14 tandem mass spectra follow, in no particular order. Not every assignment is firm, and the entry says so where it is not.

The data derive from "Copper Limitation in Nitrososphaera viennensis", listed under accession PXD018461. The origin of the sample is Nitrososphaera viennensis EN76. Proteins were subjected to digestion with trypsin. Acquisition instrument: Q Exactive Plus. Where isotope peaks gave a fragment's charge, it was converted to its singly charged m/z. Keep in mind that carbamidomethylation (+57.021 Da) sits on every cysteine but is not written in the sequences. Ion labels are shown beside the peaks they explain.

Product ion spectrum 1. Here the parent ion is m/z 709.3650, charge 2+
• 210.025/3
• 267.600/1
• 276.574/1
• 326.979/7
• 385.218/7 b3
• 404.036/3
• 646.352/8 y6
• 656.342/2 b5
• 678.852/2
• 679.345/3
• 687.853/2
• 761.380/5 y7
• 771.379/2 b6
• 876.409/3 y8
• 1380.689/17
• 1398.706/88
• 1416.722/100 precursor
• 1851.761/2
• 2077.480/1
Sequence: RIDRDDLEATGR via the M+1 peak
Estimated confidence: 0.90
Chemical formula: C56H97N21O22 | Explained intensity: 49% | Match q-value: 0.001

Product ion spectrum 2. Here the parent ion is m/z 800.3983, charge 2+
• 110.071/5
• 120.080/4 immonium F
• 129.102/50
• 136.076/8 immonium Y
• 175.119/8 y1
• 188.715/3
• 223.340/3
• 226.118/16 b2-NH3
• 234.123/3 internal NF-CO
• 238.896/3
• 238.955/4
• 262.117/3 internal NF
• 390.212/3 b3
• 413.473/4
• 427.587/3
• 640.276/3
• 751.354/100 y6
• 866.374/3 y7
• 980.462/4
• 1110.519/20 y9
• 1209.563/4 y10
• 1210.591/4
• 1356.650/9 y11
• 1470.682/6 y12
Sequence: KNFVMLDPQGYMR via the M+1 peak
Estimated confidence: 0.99
Chemical formula: C71H111N19O19S2 | Explained intensity: 69% | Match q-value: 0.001

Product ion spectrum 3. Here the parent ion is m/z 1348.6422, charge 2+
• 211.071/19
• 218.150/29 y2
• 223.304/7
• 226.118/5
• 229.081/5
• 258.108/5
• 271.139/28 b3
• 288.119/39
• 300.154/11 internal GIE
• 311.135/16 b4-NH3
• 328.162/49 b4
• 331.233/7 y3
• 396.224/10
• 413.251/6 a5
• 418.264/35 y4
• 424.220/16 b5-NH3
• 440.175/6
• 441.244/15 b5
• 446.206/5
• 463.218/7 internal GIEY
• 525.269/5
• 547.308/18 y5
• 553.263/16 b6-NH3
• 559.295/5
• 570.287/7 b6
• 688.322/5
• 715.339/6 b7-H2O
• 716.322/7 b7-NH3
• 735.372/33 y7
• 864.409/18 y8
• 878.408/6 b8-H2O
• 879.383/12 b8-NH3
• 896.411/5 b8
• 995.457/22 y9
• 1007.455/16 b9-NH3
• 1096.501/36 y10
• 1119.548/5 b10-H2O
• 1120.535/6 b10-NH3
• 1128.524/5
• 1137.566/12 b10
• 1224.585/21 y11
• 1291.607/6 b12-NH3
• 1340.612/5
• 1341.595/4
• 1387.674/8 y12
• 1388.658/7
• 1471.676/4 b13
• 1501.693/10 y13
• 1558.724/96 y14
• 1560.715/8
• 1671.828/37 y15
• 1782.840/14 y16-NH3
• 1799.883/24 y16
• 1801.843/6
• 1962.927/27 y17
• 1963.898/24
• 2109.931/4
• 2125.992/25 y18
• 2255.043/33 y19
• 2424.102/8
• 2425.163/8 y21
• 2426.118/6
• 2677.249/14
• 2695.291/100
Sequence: NGVGIEYYQLGNYKTMEGMESIAK via the M+1 peak
Estimated confidence: 0.99
Chemical formula: C118H183N29O39S2 | Explained intensity: 71% | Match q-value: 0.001

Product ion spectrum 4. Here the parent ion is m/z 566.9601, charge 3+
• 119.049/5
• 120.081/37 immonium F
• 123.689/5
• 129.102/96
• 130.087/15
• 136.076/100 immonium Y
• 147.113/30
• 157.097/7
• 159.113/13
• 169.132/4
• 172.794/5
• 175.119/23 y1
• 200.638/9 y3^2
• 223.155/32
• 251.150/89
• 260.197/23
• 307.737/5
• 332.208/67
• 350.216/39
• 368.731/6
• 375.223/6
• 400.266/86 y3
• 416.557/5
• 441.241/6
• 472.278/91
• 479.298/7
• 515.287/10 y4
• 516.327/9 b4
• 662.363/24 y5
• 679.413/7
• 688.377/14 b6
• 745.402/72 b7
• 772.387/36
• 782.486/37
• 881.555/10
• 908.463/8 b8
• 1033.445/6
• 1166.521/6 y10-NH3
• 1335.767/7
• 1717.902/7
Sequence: LRFVGDGYQ(deam)FDPKR
Estimated confidence: 0.55
Competing matches: LRFVGDGYQFDPKR via the M+1 peak, 0.30

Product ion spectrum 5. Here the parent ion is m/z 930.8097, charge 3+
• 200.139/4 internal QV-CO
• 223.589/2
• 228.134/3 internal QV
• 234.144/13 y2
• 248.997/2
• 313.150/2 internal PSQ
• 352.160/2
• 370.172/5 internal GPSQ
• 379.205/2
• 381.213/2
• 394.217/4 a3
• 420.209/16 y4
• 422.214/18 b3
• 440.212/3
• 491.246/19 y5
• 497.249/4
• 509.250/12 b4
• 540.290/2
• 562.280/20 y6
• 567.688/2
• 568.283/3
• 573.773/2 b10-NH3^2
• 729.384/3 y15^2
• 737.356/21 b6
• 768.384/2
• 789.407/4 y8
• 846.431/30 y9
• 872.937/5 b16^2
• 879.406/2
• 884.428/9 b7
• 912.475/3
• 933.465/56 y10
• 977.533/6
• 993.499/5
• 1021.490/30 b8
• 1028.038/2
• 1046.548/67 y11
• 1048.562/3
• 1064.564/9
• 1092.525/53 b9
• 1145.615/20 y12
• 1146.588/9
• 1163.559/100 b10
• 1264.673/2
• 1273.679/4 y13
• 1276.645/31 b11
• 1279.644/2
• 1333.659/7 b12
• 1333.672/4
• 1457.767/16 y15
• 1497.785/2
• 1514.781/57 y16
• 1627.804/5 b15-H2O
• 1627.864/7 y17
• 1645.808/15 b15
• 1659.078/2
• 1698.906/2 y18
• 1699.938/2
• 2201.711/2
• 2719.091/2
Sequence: (carb)-QIHSIDFHAAIGPSQVLSGNIAAGESK
Estimated confidence: 0.90
Chemical formula: C121H192N36O40 | Precursor mass error: -0.9 ppm | Explained intensity: 89% | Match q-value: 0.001

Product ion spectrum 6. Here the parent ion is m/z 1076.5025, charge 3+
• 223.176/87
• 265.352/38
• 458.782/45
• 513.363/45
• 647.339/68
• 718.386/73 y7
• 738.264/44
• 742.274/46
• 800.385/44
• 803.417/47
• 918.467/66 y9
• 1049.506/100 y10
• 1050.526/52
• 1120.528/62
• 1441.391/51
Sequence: CAEVSMPSAQYALASYYTIAMAEASSNLAR via the M+1 peak
Estimated confidence: 0.60
Competing matches: another sequence or form, 0.40

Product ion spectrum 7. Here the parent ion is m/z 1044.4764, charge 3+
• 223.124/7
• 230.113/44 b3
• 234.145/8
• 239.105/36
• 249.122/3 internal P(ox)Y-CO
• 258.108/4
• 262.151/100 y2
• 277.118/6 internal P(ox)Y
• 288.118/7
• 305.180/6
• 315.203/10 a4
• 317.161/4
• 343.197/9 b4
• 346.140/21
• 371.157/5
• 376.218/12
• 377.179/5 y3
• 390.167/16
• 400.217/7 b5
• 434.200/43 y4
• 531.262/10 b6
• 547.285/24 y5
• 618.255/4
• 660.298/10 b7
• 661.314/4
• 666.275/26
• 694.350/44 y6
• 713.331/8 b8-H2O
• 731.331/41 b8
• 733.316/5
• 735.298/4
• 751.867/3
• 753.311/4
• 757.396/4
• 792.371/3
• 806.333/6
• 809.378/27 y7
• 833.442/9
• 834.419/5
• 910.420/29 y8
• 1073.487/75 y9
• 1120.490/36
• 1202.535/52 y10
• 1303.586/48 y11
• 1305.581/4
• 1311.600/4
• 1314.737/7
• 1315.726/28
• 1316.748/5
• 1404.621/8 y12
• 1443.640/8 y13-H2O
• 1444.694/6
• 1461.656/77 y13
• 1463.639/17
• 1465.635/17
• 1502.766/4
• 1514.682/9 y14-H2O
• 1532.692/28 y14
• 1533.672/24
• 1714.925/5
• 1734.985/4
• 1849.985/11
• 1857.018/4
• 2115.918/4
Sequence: TGAIGMEAP(ox)YEFESVAGTTEYTDFLGDSR via the M+1 peak
Estimated confidence: 0.90
Chemical formula: C136H200N32O51S | Explained intensity: 65%

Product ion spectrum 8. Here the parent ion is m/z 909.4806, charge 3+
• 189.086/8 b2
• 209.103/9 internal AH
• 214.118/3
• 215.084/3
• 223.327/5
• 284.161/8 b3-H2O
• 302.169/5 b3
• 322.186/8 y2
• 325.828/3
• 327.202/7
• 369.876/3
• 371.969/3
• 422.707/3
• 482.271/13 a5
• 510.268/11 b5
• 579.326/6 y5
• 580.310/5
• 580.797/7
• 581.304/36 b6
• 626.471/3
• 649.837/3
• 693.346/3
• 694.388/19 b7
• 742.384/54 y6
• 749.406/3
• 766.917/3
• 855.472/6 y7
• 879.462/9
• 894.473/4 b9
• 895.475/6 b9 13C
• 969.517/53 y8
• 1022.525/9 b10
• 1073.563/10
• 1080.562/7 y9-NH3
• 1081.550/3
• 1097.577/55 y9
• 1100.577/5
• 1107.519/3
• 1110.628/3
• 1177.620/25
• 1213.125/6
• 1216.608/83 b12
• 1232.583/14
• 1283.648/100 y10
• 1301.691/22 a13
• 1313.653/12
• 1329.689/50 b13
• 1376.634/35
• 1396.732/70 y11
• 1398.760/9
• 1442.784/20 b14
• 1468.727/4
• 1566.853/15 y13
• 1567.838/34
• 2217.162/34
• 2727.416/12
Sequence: TSIAHAIAEQHGILWQNIYSGIFR via the M+1 peak
Estimated confidence: 0.99
Chemical formula: C125H189N35O34 | Explained intensity: 71% | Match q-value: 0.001

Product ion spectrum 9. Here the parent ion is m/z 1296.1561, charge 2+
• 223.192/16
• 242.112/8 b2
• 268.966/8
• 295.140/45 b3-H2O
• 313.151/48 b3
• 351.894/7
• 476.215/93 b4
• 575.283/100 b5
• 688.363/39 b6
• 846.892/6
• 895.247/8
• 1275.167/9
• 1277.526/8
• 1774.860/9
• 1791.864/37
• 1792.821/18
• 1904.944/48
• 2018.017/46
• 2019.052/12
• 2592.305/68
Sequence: (carb)-PTAYVLINCDLGSEDEIIRELK
Estimated confidence: 0.40
Competing matches: another sequence or form, 0.60

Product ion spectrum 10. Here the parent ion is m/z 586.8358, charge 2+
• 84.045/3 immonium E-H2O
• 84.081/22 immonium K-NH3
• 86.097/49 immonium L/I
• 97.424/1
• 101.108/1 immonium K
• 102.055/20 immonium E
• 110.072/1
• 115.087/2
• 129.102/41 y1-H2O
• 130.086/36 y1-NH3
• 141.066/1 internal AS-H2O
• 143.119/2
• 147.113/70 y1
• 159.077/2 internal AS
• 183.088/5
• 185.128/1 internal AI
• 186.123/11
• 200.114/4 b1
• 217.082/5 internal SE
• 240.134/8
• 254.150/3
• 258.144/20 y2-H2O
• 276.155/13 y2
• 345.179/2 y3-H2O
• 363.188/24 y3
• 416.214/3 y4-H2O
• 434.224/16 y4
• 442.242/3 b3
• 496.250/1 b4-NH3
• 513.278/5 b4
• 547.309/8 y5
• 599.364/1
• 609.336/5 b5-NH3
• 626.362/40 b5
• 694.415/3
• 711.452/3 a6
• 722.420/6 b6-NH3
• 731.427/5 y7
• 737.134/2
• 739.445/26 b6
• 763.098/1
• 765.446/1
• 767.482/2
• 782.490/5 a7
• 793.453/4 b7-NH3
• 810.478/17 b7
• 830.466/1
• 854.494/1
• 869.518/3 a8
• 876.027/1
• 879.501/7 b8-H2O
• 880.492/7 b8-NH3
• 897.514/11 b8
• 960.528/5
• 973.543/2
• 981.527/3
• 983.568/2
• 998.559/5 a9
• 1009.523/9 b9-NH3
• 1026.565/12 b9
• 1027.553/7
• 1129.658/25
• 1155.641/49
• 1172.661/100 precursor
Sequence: (carb)-RIEAIIASEK
Estimated confidence: 0.85
Competing matches: another sequence or form, 0.15
Chemical formula: C50H89N15O17 | Precursor mass error: +0.8 ppm | Explained intensity: 81% | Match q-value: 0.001

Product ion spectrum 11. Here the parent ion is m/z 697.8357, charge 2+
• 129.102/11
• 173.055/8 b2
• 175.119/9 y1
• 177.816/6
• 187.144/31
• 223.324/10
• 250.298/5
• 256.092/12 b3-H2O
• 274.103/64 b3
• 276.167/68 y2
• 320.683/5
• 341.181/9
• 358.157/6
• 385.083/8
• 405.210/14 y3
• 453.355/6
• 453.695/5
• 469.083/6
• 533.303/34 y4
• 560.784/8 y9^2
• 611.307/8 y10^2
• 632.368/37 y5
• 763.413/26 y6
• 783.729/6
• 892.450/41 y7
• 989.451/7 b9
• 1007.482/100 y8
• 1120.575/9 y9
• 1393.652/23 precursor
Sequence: GDTLDEMVKETR via the M+1 peak
Estimated confidence: 0.99
Chemical formula: C56H96N16O23S | Explained intensity: 80% | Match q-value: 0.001

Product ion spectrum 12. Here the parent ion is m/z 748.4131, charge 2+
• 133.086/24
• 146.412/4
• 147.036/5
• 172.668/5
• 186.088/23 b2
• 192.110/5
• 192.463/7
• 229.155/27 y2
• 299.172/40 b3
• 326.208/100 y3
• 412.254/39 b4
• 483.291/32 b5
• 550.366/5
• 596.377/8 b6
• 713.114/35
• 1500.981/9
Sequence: (carb)-AALLALMLNESPPL
Estimated confidence: 0.90
Chemical formula: C67H114N16O20S | Precursor mass error: +0.0 ppm | Explained intensity: 73% | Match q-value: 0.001

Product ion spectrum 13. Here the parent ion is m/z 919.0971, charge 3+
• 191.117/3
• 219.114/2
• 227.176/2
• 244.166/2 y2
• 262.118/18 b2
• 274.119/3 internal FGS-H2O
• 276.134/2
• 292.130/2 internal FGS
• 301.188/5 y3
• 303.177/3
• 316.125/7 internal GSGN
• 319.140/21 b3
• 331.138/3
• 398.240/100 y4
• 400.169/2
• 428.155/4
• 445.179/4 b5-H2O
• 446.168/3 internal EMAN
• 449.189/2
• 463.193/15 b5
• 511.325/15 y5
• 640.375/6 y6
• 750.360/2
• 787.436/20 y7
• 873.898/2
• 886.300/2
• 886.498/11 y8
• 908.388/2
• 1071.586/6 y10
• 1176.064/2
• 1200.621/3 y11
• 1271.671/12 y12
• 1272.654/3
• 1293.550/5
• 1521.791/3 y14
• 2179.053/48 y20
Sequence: (carb)-AFGSGNPDEMANHLAENAVFEIPGPK
Estimated confidence: 0.85
Competing matches: another sequence or form, 0.15
Chemical formula: C120H179N33O40S | Precursor mass error: -0.5 ppm | Explained intensity: 88% | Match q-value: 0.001

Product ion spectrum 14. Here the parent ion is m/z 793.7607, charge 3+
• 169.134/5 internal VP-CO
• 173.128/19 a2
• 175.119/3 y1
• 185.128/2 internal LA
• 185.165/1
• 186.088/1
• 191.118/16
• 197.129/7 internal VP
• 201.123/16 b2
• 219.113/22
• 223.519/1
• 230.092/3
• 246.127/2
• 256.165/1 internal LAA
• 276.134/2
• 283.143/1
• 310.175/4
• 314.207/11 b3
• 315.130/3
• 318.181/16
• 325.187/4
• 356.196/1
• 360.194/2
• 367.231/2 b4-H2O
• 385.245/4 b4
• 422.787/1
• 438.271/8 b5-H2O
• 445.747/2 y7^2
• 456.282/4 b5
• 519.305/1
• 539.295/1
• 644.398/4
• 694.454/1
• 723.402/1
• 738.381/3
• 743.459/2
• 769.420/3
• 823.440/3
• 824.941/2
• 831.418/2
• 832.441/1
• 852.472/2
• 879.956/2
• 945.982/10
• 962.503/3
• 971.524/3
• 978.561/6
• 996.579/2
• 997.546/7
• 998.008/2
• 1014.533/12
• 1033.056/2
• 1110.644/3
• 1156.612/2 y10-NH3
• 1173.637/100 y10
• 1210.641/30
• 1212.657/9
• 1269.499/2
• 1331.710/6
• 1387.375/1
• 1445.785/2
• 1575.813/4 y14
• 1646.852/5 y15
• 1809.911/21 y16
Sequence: SILAAIYASSLDPSVPAYDRLR via the M+1 peak
Estimated confidence: 0.90
Chemical formula: C107H172N28O33 | Explained intensity: 50% | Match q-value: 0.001